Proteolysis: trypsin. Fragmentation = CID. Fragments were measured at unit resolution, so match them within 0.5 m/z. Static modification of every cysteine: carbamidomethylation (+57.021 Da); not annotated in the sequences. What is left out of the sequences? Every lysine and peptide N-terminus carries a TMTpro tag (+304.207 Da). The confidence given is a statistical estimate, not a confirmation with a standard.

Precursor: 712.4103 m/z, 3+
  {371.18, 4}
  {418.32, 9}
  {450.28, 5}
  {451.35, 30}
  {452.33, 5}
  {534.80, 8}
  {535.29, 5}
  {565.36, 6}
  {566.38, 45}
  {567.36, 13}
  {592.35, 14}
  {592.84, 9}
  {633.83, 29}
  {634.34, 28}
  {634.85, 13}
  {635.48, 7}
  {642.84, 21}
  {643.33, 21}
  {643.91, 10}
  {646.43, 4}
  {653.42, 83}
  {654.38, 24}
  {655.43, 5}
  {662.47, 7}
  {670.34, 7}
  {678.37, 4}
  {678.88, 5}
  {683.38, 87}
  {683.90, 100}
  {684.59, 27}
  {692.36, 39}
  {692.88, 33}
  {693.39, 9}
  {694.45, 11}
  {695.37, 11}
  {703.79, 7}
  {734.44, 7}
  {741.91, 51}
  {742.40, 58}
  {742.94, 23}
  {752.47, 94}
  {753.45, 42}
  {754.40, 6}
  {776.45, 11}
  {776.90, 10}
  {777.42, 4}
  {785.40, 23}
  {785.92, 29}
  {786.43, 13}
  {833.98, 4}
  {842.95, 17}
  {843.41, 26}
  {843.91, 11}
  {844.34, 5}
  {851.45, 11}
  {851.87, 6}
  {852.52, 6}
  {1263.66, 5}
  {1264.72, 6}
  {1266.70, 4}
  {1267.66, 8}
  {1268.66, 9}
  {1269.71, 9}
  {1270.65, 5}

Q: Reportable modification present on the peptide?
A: No.

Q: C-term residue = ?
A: Lysine, symbol K.

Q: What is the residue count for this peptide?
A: 14 residues long.

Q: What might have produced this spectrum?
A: ISHVVVEDTVVSDK - 0.99

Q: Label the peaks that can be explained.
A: b4++ at 371.18; b1 at 418.32; y1 at 451.35; y1 iso1 at 452.33; y2 at 566.38; y2 iso1 at 567.36; b8++ at 592.35; b9-H2O++ at 633.83; b9++ at 643.33; y3 at 653.42; y3 iso1 at 654.38; b10-H2O++ at 683.38; b10++ at 692.36; y4-H2O at 734.44; b11++ at 742.40; y4 at 752.47; y4 iso1 at 753.45; b12-H2O++ at 776.45; b12++ at 785.92; b13-H2O++ at 833.98; b13++ at 843.41; y5 at 851.45; b9-H2O at 1266.70